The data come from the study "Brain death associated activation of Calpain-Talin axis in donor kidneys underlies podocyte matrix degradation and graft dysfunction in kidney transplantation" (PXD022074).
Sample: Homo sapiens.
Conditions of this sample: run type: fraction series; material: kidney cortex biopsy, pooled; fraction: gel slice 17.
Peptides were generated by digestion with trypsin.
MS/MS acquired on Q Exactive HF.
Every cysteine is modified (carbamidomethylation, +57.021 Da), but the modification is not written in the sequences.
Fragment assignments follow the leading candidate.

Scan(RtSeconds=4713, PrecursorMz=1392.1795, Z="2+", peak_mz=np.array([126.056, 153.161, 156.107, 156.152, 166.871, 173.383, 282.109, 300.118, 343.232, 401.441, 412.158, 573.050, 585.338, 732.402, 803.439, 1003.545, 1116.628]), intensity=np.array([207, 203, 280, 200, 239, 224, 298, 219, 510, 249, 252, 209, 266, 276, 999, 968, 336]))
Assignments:
300.118: b3-H2O+
343.232: y3+
585.338: y5+
732.402: y6+
803.439: y7+
1003.545: y9+
1116.628: y10+
Peptide call: DTTFLESDCDEQLLITVAFNQPVK
Reliability: 90%
Mods: only the fixed ones
Calculated mass: 2782.3371 Da
Precursor mass error: +2.6 ppm
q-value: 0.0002
Neutral mass: 2782.344 Da
Residues whose order the peaks leave open: D1-L14, T16-V17, N20-Q21, P22-K24